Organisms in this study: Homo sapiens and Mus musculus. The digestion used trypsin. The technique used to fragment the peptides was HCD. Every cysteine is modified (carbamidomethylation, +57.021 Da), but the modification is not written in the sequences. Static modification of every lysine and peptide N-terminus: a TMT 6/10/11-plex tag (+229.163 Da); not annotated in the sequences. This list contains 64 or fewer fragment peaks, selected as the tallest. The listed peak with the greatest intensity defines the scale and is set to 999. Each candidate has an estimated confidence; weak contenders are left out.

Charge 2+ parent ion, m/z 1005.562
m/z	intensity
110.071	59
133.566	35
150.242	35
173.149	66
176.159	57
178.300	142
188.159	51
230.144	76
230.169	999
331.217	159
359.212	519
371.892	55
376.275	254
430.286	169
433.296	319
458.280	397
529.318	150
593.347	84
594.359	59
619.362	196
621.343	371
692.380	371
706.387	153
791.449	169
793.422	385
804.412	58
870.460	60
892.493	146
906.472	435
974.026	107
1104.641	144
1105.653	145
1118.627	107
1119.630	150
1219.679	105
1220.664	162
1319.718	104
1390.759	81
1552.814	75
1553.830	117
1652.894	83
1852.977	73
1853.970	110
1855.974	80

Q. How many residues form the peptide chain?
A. A total of 15 residues.

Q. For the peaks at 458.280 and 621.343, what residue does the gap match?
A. The observed gap, 163.063, agrees with the residue mass of tyrosine (Y), 163.063.

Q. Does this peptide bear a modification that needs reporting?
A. No modification to report.

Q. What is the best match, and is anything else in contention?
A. EVYAVDVLVSSGEGK (confident, 99%)

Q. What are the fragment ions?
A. 230.169 cleaved tag | 359.212 b1 | 906.472 b6 | 458.280 b2 | 793.422 y6 | 692.380 b4 | 621.343 b3 | 433.296 y2 | 376.275 y1 | 619.362 y4 | 430.286 a2 | 791.449 b5 | 331.217 a1 | 706.387 y5 | 892.493 y7 | 1105.653 y9 iso1 | 1104.641 y9 | 1118.627 b8 | 1219.679 y10 | 593.347 a3

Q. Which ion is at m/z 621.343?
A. Assignment for m/z 621.343: b3, i.e. the first 3 residues (EVY), charge 1+.

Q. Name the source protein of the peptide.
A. Proliferation-associated protein 2G4 (PA2G4, Q9UQ80, Homo sapiens), residues 222 to 236 (other genes whose proteins hold it: 1).